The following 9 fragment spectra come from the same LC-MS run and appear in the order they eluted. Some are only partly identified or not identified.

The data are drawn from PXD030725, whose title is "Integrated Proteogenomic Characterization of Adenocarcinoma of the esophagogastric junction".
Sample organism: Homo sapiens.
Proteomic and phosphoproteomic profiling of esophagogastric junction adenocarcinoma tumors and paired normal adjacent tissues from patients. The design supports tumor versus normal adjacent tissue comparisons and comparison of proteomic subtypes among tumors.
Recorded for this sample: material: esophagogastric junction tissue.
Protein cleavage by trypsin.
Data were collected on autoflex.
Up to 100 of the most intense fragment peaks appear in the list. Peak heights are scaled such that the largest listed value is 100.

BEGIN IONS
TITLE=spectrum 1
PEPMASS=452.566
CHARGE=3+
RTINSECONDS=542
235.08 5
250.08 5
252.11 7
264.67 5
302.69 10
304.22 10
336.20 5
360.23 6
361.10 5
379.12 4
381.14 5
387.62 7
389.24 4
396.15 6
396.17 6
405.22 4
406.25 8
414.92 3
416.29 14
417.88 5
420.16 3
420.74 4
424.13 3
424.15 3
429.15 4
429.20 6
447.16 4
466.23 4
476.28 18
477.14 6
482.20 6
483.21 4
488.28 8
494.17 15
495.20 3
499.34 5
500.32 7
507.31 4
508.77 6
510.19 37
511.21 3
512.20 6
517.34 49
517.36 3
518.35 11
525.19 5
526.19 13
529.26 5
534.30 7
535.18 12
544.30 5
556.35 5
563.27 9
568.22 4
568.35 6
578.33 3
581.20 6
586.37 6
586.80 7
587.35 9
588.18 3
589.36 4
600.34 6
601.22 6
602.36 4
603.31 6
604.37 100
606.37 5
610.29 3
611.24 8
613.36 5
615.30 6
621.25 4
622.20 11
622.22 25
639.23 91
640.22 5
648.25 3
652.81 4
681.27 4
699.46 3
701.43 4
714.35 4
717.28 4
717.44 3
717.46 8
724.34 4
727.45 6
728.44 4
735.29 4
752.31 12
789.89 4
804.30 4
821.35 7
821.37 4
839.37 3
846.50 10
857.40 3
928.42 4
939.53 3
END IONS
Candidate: unidentified
Precursor neutral mass: 1354.676 Da

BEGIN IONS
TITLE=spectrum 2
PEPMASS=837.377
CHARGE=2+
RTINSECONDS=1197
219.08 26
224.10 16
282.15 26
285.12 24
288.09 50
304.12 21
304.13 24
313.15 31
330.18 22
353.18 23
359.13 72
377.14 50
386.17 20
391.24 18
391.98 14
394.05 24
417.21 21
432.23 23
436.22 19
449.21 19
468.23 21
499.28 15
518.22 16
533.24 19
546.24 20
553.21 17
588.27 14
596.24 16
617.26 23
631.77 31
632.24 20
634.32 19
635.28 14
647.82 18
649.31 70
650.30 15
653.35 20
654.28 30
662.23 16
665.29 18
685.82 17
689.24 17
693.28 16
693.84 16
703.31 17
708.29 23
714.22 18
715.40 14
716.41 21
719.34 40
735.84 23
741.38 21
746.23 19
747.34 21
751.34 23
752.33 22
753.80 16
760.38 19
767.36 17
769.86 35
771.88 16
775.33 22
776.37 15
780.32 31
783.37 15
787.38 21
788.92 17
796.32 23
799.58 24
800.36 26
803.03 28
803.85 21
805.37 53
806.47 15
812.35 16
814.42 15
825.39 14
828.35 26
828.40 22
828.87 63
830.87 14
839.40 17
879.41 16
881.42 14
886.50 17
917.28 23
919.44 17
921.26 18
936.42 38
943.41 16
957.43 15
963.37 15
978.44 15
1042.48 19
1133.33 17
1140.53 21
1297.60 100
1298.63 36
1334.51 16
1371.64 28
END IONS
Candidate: M[Oxidation]ASAPASYGSTTTKPMG (fair, 80%)
Precursor neutral mass: 1672.739 Da
Matched peaks: y13 (1297.60); b4-H2O (359.13); y13++ (649.31); prec-NH3++ (828.87); y8-NH3 (805.37); b3-H2O (288.09); b4 (377.14); y15-H2O++ (719.34); b4-CH4SO (313.15); prec-H2O++ (828.35); b2 (219.08); y3 (304.13); y4 (432.23); y10 (1042.48); y6 (634.32); b14++ (685.82); y9 (879.41)

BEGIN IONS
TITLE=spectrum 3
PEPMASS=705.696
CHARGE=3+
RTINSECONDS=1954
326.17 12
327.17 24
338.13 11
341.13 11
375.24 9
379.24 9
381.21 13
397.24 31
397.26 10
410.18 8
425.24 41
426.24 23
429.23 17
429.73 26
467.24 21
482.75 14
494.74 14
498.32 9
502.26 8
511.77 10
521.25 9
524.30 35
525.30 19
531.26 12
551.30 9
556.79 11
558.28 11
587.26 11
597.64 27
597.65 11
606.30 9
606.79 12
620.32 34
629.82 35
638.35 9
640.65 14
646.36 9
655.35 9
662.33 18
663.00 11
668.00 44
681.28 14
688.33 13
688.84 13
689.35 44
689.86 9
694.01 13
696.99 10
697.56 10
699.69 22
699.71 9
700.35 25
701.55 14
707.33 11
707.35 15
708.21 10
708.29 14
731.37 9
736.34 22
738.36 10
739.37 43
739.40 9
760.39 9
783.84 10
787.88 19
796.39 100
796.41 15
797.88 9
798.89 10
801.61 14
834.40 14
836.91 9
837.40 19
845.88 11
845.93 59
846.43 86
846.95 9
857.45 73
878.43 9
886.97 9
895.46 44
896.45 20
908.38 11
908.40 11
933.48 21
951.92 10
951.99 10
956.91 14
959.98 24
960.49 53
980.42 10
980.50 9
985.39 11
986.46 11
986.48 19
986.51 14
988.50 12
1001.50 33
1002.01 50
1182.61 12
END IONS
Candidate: [Delta:H(2)C(2)]-LGEVVNTHGPVEPDKDNIR (fair, 70%)
Precursor neutral mass: 2114.066 Da
Matched peaks: y14++ (796.39); y15++ isotope (846.43); y7 (857.45); y15++ (845.93); y17++ isotope (960.49); y16++ (895.46); y13++ (739.37); b4 (425.24); b12++ (629.82); b5 (524.30); y11++ (620.32); a4 (397.24); b8-H2O++ (429.73); y17++ (959.98); prec-H2O+++ (699.69); b9 (933.48); b9++ (467.24); y8 (986.48); y15-NH3++ (837.40); y14-NH3++ (787.88); y7++ (429.23); y12++ (688.84); y18++ (988.50); y10 (1182.61); b3 (326.17); b11-NH3++ (556.79); b7 (739.40); y15-H2O++ (836.91); b6 (638.35); y6 (760.39); internal-NTHG (410.18)

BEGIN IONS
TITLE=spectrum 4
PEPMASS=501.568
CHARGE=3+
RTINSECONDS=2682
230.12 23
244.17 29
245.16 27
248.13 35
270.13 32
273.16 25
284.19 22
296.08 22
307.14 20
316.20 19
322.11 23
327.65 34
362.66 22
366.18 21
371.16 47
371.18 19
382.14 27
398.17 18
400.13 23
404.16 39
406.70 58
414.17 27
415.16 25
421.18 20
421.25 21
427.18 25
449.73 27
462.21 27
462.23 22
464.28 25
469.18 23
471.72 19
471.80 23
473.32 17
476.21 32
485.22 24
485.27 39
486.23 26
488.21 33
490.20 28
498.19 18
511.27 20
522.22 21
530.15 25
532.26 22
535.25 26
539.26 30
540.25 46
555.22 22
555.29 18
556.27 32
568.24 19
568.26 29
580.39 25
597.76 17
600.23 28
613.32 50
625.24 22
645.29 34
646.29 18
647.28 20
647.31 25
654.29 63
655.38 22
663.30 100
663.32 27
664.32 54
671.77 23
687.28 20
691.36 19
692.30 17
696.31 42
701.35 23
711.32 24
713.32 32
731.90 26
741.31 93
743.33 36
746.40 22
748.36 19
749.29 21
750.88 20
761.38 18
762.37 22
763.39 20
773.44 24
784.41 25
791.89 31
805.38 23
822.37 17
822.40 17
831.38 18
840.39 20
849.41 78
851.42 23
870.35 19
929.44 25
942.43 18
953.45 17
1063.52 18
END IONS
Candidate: [Delta:H(2)C(2)]-VFEHDSVELNC[Carbamidomethyl]K (good, 85%)
Matched intensity: 31% | Precursor neutral mass: 1501.682 Da
Matched peaks: y5 (663.30); b6 (741.31); y7 (849.41); b5 (654.29); b6++ (371.16); y3-NH3 (404.16); b5++ (327.65); y5-H2O (645.29); a6 (713.32); b4++ (270.13); b8-H2O++ (476.21); b4 (539.26); internal-EHD (382.14); a2 (245.16); internal-FEH (414.17); b2 (273.16); b8++ (485.22); y6 (762.37); y2 (307.14); y3 (421.18); b7 (840.39); y5-NH3 (646.29); b7-H2O (822.37)

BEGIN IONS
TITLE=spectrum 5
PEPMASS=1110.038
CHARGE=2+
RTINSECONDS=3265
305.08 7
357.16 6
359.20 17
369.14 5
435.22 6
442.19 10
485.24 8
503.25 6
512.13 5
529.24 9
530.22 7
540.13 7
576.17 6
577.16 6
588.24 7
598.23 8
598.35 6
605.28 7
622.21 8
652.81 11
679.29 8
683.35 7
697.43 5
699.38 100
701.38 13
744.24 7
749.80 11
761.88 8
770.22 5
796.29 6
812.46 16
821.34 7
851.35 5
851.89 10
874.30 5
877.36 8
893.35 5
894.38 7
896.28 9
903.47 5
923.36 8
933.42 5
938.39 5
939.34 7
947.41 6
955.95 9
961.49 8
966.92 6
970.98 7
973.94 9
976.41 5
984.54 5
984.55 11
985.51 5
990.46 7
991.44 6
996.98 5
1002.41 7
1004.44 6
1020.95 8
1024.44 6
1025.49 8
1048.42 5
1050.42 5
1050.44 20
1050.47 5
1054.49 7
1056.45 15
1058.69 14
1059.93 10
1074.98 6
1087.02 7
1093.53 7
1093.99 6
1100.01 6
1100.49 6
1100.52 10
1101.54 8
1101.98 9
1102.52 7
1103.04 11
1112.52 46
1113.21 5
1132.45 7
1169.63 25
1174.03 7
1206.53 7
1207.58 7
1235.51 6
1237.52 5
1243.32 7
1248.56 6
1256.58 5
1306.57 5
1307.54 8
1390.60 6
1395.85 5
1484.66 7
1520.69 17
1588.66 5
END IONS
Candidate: SSSC[Carbamidomethyl]GDTELLGQATLPVGSPSR (good, 85%)
Molecular formula: C90H151N27O36S | Matched intensity: 29% | Precursor neutral mass: 2218.061 Da
Matched peaks: y7 (699.38); y12 (1169.63); b10 (1050.44); y3 (359.20); b15 (1520.69); y8 (812.46); y10 (984.55); y5-H2O (485.24); prec-NH3++ (1101.54); y19-NH3++ (970.98); b12 (1235.51); b6-H2O (576.17); b14-NH3 (1390.60); y5 (503.25); b13 (1306.57)

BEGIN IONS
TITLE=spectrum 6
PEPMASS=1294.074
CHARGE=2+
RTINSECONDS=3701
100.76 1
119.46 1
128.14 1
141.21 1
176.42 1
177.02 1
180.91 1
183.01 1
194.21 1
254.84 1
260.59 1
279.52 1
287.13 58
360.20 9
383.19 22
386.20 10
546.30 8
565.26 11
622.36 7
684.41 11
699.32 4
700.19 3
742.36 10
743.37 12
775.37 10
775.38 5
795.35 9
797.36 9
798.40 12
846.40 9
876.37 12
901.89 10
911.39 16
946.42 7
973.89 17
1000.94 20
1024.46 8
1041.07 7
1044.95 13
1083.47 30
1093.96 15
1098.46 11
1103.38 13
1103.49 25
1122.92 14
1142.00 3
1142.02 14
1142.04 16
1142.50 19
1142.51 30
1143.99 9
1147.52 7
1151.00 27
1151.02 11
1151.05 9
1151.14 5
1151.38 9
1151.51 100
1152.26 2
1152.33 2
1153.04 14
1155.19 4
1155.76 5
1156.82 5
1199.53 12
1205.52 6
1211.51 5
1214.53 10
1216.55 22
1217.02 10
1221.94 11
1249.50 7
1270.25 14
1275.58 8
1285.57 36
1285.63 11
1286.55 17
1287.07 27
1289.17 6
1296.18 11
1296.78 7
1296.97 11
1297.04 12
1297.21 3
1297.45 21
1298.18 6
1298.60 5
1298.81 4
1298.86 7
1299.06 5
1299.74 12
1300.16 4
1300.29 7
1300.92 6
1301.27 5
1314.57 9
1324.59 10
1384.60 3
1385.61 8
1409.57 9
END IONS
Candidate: VGPEPTTDC[Carbamidomethyl]FVAVMHGDTEGTVPGN (tentative, 55%)
Precursor neutral mass: 2586.133 Da
Matched peaks: y3 (287.13); prec-NH3++ (1285.57); y11 (1083.47); b22++ (1151.00); b4 (383.19); y21-H2O++ (1093.96); b23++ (1199.53); y12 (1214.53); y15++ (742.36); y4 (386.20); b8 (797.36); y10 (946.42); y14 (1384.60); b22-H2O++ (1142.00)

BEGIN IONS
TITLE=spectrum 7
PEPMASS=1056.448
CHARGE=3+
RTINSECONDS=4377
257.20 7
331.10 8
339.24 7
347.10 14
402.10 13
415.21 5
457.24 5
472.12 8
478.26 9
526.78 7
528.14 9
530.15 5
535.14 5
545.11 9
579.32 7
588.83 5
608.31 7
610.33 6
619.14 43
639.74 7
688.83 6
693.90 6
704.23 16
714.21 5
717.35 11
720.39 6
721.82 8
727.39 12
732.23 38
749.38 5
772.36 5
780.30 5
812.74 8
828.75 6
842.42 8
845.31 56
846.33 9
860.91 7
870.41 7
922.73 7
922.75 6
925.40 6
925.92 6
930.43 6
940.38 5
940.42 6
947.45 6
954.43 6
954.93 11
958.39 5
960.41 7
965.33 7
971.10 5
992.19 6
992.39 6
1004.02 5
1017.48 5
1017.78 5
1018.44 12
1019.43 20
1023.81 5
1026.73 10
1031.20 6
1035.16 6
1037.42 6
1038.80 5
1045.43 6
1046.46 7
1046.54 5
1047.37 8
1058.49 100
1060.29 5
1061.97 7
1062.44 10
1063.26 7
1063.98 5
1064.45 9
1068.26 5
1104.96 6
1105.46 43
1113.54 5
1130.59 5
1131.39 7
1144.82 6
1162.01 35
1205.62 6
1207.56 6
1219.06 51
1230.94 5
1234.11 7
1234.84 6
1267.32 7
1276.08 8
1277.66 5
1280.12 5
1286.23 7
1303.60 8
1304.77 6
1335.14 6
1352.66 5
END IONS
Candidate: C[Pyro-carbamidomethyl]EEC[Carbamidomethyl]GLLLSSEGEC[Carbamidomethyl]QGC[Carbamidomethyl]YPLDGHILC[Carbamidomethyl]K (fair, 70%)
Precursor neutral mass: 3166.322 Da
Matched peaks: b7 (845.31); y19++ (1105.46); b5 (619.14); b6 (732.23); y20++ (1162.01); a6 (704.23); internal-EC[Carbamidomethyl]G (347.10); b3 (402.10); y6 (727.39); y17++ (1018.44); y8++ (478.26); y7 (842.42); y23++ (1303.60); y18++ (1061.97); y10++ (608.31); y9++ (526.78); b9 (1045.43); y15++ (925.40); y24+++ (922.75); b8-H2O (940.38); b8 (958.39); b6-H2O (714.21); y13-NH3++ (772.36)

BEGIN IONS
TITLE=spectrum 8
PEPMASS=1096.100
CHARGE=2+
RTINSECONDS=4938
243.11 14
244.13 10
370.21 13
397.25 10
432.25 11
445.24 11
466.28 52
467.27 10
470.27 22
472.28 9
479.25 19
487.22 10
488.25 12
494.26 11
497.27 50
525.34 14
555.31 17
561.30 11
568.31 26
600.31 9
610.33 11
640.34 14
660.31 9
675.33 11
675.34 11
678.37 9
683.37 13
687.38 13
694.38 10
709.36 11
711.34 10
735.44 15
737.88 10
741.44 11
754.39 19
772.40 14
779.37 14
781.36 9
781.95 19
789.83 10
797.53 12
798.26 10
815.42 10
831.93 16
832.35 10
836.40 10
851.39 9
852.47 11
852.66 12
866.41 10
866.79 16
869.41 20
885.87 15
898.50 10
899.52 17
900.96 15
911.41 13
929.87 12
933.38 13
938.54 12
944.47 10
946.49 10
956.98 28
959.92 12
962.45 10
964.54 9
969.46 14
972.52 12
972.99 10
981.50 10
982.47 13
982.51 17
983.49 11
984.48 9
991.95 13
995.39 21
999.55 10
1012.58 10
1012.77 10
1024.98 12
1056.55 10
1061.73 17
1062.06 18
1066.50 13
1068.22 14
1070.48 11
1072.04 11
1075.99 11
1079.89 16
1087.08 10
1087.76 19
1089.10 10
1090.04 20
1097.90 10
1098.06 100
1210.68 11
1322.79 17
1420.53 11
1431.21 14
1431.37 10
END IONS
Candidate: PGSGVVAWDIPITYGVLPPPR (good, 90%)
Molecular formula: C104H159N25O27 | Matched intensity: 18% | Precursor neutral mass: 2190.185 Da
Matched peaks: y4 (466.28); b6 (497.27); b7 (568.31); b9 (869.41); b8 (754.39); y12 (1322.79); b10 (982.51); y7 (735.44); y8 (898.50); prec-H2O++ (1087.08); y9 (999.55); b9-H2O (851.39)

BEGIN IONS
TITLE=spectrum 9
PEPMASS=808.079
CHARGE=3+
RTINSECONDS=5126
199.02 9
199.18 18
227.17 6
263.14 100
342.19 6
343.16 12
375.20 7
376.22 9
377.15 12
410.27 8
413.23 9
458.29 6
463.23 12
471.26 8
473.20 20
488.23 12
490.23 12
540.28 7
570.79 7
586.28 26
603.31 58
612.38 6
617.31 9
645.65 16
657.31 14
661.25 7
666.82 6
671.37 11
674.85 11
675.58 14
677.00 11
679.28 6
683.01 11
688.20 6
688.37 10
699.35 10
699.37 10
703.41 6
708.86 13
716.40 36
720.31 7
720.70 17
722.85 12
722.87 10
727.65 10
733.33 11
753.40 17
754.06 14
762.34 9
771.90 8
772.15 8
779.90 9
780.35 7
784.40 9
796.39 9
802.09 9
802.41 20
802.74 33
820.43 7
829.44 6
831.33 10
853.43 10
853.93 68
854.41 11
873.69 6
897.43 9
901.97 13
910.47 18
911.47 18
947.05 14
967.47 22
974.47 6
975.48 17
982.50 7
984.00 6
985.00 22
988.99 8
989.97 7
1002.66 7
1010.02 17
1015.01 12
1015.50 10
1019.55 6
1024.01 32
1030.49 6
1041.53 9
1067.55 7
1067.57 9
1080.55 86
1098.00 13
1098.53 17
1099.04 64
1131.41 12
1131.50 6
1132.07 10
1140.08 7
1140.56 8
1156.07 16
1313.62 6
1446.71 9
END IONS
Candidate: LLDNFIPGWLNHGMHTTVLPF (good, 90%)
Molecular formula: C115H168N28O28S | Matched intensity: 45% | Precursor neutral mass: 2421.215 Da | Specificity: one end was not made by the enzyme
Matched peaks: y2 (263.14); b19++ (1080.55); y15++ (853.93); b5 (603.31); b6 (716.40); prec-NH3+++ isotope (802.74); b18++ (1024.01); b5-NH3 (586.28); prec-NH3+++ (802.41); a2 (199.18); y16++ (910.47); y19++ (1098.53); y17-NH3++ (975.48); b18-H2O++ (1015.01); internal-LDNF (490.23); internal-LDN (343.16); y12-H2O++ (674.85); b8-NH3 (853.43); b6-NH3 (699.37); b18-NH3++ (1015.50); b14-NH3++ (796.39); y3 (376.22); internal-NFI (375.20); b17++ (974.47); y17++ (984.00); b2 (227.17)